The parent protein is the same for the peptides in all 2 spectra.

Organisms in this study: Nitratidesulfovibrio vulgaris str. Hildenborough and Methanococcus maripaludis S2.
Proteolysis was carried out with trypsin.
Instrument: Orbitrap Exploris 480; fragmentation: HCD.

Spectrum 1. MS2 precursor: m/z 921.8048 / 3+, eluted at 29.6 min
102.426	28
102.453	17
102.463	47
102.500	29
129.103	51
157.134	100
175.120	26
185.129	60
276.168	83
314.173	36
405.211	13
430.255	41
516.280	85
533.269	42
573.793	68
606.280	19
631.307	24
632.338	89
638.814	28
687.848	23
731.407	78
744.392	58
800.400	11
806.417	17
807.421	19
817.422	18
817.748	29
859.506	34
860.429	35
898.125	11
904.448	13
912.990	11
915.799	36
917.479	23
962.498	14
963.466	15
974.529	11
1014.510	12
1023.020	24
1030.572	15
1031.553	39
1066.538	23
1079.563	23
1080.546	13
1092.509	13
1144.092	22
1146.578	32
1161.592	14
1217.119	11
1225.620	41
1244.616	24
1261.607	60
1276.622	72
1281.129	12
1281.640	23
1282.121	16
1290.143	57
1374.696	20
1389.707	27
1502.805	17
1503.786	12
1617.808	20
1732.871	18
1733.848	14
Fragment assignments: y1 +R (175.12), y2 +T (276.17), y3 +E (405.21), y4 +Q (533.27), y5 +V (632.34), y6 +V (731.41), y7 +K (859.51), y7 2+ (430.26), y8 +D (974.53), y9 +G (1031.55), y9 2+ (516.28), y10 +D (1146.58), y10 2+ (573.79), y11 +D (1261.61), y11 2+ (631.31), y12 +L (1374.70), y12 2+ (687.85), y13 2+ +L (744.39), y18 2+ (1023.02), y19 2+ +I (1079.56), y20 2+ +E (1144.09), y21 2+ +Y (1225.62), y22 2+ +E (1290.14), y22 3+ (860.43), y23 3+ +I (898.13), b2 +AI (185.13), b3 +E (314.17), b5 +YE (606.28), b8 +ISR (962.50), b10 +QA (1161.59), b11 +D (1276.62), b11 2+ (638.81), b12 +L (1389.71), b14 +LD (1617.81), b19 2+ (1066.54), b22 2+ +VQE (1244.62), y22-H2O 2+ (1281.13), b14-H2O 2+ (800.40), a2 (157.13), prec-H2O 3+ (915.80), y22-H2O 2+ isotope (1281.64)
Leading candidate: AIEYEISRQADLLDDGDKVVQETR
Certainty: very high

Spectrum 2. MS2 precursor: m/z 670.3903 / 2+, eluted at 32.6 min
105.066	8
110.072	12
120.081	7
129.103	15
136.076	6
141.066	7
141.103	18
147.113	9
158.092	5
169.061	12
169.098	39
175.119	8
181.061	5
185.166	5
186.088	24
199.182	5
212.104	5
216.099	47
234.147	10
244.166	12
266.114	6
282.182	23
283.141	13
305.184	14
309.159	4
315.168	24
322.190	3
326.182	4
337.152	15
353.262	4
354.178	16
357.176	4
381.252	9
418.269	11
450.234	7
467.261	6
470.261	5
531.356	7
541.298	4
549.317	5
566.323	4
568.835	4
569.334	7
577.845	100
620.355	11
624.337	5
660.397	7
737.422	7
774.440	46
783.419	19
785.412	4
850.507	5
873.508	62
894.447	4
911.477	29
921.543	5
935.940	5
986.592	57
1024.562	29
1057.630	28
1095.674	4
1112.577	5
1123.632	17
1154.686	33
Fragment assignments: y1 +K (147.11), y2 +S (234.15), y3 +A (305.18), y4 +L (418.27), y5 +L (531.36), y6 +E (660.40), y7 +N (774.44), y8 +V (873.51), y9 +L (986.59), y10 +A (1057.63), y11 +P (1154.69), y11 2+ (577.85), b2 +AN (186.09), b3 +P (283.14), b4 +A (354.18), b5 +L (467.26), y1-H2O (129.10), y6-NH3 2+ (322.19), y11-H2O 2+ (568.84), y11-NH3 2+ (569.33), b2-NH3 (169.06), b3-NH3 (266.11), b4-NH3 (337.15), b5-NH3 (450.23), a2 (158.09), a4 (326.18), internal-PA-CO (141.10), internal-PA (169.10), internal-NP (212.10), internal-PAL (282.18), internal-NEL (357.18), internal-PALV (381.25), internal-NELL (470.26), internal-PALVNE (624.34)
Leading candidate: ANPALVNELLASK
Certainty: very high

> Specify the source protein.
Aspartyl/glutamyl-tRNA(Asn/Gln) amidotransferase subunit B (gatB, Q72AV5, Nitratidesulfovibrio vulgaris).

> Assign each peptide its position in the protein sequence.
AIEYEISRQADLLDDGDKVVQETR (226-249), ANPALVNELLASK (462-474).

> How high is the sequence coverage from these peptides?
The peptides include 37 of the 476 residues of the protein (8%).